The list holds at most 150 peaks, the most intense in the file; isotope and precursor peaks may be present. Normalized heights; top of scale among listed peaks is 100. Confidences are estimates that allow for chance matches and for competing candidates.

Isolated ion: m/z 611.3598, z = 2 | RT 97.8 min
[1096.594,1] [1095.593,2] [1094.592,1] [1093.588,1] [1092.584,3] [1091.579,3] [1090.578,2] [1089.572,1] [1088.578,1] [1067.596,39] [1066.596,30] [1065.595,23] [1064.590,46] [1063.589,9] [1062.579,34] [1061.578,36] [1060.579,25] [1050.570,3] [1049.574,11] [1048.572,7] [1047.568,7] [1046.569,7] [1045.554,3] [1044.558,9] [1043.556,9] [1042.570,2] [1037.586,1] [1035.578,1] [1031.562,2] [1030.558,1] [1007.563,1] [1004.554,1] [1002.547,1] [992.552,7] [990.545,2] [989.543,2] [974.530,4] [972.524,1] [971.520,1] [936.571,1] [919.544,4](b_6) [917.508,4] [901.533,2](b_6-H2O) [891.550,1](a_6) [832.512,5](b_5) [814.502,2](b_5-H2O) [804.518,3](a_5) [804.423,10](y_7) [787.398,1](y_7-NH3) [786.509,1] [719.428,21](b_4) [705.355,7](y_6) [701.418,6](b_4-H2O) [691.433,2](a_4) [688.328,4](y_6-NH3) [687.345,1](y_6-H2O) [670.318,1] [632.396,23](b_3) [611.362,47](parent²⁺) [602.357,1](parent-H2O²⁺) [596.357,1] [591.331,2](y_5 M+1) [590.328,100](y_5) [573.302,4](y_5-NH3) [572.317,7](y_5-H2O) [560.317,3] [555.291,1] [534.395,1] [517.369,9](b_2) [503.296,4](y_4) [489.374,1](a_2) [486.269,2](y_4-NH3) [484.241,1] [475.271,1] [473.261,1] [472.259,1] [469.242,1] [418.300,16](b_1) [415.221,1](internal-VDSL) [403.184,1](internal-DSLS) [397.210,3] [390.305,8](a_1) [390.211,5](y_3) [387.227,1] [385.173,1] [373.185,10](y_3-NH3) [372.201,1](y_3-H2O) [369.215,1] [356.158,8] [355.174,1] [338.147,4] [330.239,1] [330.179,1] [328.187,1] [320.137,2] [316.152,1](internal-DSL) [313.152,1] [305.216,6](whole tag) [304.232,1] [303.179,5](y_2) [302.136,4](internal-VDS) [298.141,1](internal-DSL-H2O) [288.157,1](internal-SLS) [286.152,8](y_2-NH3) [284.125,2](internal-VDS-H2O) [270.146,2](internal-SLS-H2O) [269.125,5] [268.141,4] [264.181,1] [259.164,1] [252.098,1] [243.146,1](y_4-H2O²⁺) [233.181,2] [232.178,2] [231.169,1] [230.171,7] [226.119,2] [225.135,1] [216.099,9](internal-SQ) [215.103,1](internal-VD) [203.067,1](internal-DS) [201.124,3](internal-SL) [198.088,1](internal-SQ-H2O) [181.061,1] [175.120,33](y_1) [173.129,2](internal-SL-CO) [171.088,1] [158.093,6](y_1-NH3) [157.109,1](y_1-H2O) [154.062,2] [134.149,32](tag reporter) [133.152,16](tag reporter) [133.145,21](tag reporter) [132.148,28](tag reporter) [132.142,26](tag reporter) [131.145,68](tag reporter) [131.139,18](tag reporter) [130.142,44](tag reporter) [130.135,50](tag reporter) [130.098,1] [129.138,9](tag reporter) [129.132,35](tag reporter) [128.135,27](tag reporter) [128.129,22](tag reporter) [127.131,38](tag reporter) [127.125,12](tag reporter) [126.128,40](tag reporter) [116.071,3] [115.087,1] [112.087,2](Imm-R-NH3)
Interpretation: (+304.21)-LVDSLSQR - near certain, 99%
Calculated monoisotopic mass: 1220.7049 Da
Bond coverage: 7 of 7
Protein: Septin-9 (Septin9, Q80UG5)
Position in protein: 77-84
Species: Mus musculus

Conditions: The sample derives from Mus musculus. Conditions of this sample: strain: Ts65Dn x B6C3F1 offspring; material: cerebral cortex synaptic fraction; extract: Triton-insoluble synaptic fraction. The digest was prepared with trypsin. The mass spectrometer was Orbitrap Fusion.